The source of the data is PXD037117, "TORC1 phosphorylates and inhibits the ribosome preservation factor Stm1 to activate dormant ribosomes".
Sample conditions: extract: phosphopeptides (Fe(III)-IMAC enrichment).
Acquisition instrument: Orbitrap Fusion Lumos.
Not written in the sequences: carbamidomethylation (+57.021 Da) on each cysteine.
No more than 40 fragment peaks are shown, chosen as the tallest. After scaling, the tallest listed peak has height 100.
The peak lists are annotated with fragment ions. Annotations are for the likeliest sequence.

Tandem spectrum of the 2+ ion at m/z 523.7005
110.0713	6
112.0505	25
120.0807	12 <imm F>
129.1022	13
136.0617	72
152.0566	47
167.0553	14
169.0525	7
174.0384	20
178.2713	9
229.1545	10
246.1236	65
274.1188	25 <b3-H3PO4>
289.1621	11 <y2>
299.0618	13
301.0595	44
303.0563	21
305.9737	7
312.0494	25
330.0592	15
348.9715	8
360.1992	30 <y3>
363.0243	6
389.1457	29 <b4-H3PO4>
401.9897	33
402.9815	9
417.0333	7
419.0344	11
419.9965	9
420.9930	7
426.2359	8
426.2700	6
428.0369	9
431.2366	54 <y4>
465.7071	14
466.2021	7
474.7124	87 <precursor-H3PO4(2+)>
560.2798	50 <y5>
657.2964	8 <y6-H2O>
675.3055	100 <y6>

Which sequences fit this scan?
  GS[Phospho]FDEAANR	near certain, 99%